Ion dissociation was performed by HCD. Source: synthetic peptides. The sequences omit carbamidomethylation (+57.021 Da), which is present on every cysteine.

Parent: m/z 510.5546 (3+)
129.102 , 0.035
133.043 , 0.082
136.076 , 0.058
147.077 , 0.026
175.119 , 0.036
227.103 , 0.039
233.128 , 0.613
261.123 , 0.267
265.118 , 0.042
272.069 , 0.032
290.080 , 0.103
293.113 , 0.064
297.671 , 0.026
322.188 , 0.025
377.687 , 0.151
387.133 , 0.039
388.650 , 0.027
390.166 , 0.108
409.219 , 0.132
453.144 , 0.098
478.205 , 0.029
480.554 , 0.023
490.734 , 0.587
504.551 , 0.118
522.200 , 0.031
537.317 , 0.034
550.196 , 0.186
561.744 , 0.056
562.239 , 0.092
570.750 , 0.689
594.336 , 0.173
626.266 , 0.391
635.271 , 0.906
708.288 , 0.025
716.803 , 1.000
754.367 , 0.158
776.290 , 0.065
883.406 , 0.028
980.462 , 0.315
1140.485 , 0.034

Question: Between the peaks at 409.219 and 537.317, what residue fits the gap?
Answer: It works out to 128.098, which fits lysine (K) (residue mass 128.095).

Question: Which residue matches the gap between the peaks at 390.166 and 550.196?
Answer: They sit 160.030 apart, and that matches cysteine (C) with carbamidomethylation (residue mass 160.031).

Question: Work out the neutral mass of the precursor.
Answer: It comes to 1528.642 Da, via (m/z − 1.00728) × 3.

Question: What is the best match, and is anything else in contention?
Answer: PYECPECGKSFR
Assignment confidence: 99%
Could also be: none in contention

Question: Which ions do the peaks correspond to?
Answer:
imm. C(cam) 133.043
imm. Y 136.076
y1 175.119
internal-PE 227.103
a2 233.128
b2 261.123
internal-YE-CO 265.118
internal-EC-H2O 272.069
internal-EC 290.080
internal-YE 293.113
y5²⁺ 297.671
y2 322.188
y6²⁺ 377.687
internal-ECP 387.133
b3 390.166
y3 409.219
internal-YEC 453.144
y11³⁺ 478.205
y8²⁺ 490.734
precursor-H2O³⁺ 504.551
a4 522.200
y4 537.317
b4 550.196
y9-H2O²⁺ 561.744
y9-NH3²⁺ 562.239
y9²⁺ 570.750
y5 594.336
y10-H2O²⁺ 626.266
y10²⁺ 635.271
y11-NH3²⁺ 708.288
y11²⁺ 716.803
y6 754.367
b6 776.290
y7 883.406
y8 980.462
y9 1140.485